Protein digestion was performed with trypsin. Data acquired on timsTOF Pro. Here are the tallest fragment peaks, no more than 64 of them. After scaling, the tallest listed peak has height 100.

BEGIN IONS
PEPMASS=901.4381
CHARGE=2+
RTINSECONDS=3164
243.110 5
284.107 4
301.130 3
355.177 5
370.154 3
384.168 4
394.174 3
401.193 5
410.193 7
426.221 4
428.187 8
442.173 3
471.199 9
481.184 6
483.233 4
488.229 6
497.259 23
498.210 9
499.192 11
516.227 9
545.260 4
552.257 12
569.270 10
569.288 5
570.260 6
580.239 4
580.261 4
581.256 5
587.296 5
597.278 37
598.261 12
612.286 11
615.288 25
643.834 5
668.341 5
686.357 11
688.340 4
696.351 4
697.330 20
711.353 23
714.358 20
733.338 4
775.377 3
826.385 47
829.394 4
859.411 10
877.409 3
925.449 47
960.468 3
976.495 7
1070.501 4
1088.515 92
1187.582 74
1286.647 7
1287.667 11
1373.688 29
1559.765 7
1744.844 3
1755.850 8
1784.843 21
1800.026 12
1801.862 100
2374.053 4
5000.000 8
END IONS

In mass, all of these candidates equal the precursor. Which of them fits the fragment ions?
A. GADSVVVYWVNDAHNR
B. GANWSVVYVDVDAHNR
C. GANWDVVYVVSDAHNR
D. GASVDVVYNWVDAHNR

GANWSVVYVDVDAHNR, listed as B. The b and y ions that match come to 4 for A, 18 for B, 7 for C and 5 for D.

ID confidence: 99%
Peaks accounted for: {"y(3)": 426.22, "y(4)": 497.26, "y(5)": 612.29, "y(6)": 711.35, "y(7)": 826.39, "y(8)": 925.45, "y(9)": 1088.52, "y(10)": 1187.58, "y(11)": 1286.65, "y(11)^2": 643.83, "y(12)": 1373.69, "y(13)": 1559.77, "y(15)": 1744.84, "b(3)": 243.11, "b(5)": 516.23, "b(6)": 615.29, "b(7)": 714.36, "b(9)": 976.50, "y(9)-H2O": 1070.50, "b(5)-H2O": 498.21, "b(5)-NH3": 499.19, "b(6)-H2O": 597.28, "b(6)-NH3": 598.26, "b(7)-H2O": 696.35, "b(7)-NH3": 697.33, "b(8)-H2O": 859.41, "a(5)": 488.23, "a(6)": 587.30, "precursor": 1801.86, "internal-NW": 301.13}